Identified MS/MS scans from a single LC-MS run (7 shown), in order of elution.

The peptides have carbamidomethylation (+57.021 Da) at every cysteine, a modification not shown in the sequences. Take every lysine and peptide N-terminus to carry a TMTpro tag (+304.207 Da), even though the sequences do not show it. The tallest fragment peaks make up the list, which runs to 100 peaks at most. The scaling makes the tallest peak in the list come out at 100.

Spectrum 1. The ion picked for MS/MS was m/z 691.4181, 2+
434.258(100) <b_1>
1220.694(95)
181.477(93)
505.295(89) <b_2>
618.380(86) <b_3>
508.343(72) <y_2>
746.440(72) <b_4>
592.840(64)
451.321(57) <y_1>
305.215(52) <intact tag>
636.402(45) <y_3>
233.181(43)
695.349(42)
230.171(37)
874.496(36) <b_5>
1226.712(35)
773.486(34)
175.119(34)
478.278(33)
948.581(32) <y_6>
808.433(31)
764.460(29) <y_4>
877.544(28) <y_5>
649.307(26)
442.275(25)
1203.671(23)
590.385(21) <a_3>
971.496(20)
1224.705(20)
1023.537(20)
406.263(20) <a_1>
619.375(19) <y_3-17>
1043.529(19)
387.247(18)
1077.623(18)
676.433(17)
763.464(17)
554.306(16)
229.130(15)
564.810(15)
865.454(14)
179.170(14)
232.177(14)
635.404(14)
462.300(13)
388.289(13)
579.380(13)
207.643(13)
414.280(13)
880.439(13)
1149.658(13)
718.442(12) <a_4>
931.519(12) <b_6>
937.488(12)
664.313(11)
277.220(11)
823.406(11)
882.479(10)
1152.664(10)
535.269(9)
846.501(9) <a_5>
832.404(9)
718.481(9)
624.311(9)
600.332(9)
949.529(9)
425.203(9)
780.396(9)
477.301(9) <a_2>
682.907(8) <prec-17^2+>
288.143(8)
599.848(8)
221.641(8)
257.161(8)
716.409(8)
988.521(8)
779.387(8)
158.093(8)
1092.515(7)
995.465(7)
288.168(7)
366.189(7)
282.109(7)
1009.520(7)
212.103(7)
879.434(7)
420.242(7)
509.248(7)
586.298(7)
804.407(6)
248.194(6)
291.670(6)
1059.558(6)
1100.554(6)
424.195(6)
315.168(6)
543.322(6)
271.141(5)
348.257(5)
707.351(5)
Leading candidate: EALQQGK, 99%

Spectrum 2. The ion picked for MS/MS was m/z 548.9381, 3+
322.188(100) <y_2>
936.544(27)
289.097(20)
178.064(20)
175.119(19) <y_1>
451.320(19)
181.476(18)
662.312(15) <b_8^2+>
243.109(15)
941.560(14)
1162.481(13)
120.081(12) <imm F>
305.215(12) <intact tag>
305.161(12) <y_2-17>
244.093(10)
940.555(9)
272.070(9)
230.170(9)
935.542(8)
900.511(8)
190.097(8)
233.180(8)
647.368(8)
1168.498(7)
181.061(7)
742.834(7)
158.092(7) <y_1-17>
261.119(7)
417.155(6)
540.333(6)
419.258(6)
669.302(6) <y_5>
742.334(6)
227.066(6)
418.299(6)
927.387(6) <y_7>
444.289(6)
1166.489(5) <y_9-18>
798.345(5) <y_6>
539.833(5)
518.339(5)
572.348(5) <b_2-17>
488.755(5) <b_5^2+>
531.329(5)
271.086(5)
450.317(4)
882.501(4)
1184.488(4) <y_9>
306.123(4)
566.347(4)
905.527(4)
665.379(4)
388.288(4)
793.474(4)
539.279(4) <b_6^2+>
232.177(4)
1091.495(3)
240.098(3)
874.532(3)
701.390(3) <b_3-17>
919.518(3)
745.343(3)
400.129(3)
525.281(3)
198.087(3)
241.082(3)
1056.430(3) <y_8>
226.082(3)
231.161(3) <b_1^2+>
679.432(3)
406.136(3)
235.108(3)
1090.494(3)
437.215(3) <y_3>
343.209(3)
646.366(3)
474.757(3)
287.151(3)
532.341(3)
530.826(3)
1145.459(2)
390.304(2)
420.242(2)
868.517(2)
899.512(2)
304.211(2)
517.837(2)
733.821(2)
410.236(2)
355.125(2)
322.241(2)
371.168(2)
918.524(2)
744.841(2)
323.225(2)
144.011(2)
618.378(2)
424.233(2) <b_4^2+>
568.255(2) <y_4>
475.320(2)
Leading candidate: RQEEETMDFR, 99%

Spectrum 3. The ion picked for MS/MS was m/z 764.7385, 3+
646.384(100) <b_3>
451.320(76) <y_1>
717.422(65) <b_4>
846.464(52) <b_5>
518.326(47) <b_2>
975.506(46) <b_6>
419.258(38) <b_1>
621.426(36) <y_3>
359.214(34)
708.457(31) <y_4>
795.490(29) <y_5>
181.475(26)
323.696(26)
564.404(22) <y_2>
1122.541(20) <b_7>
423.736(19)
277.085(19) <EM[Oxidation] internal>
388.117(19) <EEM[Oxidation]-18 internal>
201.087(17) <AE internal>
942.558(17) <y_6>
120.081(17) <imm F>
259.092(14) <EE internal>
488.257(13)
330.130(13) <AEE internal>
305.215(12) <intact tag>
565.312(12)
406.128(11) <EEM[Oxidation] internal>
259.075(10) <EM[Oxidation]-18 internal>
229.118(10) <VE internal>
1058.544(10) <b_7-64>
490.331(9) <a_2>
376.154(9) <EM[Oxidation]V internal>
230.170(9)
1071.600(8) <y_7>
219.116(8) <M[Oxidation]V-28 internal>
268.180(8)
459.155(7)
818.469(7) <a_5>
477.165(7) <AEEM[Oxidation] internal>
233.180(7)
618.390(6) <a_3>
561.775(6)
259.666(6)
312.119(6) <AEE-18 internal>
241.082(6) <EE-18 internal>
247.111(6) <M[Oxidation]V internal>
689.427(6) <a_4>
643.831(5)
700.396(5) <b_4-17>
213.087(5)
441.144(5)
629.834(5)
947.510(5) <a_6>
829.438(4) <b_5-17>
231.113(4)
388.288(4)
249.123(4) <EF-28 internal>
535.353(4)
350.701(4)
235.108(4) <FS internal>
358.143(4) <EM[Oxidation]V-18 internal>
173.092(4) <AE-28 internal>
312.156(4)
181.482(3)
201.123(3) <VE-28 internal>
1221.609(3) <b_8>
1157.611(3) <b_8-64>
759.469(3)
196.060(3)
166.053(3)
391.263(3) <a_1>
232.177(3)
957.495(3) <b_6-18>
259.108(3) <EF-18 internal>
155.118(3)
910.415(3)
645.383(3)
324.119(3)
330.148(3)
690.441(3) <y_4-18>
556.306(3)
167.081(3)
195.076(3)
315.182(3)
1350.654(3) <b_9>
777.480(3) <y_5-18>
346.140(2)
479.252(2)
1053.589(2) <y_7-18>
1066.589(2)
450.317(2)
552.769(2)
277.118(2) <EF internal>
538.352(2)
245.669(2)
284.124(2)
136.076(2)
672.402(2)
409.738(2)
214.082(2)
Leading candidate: NVQAEEM[Oxidation]VEFSSGLK, 99%

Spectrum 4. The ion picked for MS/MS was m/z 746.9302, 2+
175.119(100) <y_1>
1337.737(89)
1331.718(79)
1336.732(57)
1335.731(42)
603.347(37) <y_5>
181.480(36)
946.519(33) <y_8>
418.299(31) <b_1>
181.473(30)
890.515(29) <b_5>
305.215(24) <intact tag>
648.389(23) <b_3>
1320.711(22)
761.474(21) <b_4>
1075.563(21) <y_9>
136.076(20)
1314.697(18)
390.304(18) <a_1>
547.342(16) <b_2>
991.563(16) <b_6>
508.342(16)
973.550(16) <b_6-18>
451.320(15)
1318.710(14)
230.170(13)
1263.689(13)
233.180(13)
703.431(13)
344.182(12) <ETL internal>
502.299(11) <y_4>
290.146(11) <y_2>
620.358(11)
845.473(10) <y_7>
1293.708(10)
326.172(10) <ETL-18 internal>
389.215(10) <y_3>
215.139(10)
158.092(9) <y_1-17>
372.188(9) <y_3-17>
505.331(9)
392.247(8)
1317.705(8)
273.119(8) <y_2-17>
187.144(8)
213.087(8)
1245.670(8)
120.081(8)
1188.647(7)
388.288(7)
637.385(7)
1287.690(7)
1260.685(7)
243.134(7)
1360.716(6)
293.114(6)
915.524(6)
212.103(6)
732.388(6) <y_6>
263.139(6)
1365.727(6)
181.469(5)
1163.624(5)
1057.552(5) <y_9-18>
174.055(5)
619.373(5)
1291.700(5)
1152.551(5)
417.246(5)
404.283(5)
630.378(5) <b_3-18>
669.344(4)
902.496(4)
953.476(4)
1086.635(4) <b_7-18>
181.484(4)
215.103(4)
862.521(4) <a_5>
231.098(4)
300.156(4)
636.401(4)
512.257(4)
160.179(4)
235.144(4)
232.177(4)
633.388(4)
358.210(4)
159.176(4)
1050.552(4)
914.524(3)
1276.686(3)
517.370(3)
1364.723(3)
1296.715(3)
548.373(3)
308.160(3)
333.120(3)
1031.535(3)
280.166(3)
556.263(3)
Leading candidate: LETLETIVDR, 99%

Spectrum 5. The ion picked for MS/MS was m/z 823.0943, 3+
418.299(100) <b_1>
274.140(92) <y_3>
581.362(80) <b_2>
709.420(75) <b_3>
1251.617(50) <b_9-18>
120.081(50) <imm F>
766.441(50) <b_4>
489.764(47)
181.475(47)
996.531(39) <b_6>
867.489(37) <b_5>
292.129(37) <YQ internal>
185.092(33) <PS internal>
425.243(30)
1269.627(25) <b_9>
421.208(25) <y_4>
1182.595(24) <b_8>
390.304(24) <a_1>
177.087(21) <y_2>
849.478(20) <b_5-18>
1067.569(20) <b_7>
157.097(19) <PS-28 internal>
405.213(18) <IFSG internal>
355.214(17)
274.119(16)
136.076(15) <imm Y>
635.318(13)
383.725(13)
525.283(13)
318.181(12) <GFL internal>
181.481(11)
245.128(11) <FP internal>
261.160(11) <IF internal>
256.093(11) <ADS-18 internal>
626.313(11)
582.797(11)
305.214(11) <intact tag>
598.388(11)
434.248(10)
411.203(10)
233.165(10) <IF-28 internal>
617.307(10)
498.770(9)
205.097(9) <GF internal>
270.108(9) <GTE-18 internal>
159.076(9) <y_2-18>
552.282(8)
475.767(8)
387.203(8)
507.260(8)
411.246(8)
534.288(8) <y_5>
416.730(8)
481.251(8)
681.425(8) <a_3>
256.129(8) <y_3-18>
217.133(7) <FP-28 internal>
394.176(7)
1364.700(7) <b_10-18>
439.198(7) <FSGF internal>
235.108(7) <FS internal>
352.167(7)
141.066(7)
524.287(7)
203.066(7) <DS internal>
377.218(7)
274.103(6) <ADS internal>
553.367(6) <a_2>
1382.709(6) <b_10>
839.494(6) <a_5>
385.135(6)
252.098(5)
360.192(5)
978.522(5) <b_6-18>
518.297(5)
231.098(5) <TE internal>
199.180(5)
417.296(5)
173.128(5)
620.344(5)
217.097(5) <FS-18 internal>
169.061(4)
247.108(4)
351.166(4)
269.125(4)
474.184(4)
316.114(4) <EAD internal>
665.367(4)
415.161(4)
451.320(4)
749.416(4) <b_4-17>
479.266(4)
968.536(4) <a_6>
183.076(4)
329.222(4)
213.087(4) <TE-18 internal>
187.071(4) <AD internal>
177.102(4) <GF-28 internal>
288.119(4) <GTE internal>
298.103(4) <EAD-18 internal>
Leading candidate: IYQGTEADSIFSGFLIFPSA, 99%

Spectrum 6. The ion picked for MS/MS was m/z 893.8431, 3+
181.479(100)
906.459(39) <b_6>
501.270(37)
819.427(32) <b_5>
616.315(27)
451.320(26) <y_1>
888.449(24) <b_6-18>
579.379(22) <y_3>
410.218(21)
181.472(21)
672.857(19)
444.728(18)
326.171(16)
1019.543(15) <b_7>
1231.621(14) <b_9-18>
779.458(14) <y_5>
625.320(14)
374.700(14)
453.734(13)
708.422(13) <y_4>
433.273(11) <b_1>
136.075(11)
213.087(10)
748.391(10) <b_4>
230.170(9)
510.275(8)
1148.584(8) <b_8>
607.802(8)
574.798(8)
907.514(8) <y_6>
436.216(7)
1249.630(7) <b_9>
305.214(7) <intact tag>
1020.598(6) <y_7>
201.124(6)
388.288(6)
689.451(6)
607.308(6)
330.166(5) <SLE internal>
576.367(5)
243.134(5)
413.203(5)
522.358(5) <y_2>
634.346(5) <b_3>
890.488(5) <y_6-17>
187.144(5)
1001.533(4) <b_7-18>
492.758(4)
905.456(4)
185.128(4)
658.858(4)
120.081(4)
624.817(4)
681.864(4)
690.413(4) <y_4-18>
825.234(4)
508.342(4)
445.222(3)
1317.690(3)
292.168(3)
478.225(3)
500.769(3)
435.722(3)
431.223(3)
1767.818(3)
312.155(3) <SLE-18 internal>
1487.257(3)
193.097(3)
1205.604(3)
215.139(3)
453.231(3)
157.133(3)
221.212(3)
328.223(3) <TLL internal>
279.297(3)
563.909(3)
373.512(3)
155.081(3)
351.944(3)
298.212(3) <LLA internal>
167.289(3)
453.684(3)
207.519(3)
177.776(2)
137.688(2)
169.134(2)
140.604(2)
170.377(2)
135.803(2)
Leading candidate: QSNNASLETLLALLQAEGAK, 99%

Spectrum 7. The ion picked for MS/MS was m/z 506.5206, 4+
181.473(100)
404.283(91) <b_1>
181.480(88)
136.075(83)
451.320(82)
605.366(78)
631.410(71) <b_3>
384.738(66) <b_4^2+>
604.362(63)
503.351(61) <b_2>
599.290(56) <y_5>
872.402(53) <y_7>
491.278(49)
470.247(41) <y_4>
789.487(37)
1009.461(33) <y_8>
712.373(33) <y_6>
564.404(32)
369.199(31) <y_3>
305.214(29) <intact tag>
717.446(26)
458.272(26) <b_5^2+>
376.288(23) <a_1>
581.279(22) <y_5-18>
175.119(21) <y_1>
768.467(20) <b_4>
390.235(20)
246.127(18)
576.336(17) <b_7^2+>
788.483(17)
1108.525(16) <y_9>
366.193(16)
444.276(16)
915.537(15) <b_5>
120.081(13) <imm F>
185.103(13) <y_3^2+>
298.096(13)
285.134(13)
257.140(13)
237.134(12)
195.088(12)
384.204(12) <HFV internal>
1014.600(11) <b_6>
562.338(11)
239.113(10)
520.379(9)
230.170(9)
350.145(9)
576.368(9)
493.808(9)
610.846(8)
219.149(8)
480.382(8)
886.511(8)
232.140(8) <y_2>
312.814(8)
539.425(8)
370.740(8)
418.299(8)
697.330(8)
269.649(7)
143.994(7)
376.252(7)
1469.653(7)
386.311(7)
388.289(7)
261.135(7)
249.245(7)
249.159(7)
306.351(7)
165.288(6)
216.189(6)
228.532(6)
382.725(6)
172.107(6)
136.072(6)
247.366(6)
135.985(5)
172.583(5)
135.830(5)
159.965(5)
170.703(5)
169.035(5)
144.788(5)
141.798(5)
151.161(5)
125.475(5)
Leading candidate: VVQHFVHCIETHGR, 99%

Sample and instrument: Species listed for the study: Homo sapiens and Mus musculus. Sample conditions: run type: fraction series; material: hippocampus; tmt channels: wild type and Crbn knockout mice (4 each); fraction: 4. The digestion used trypsin. Fragmentation: HCD; instrument: Orbitrap Eclipse.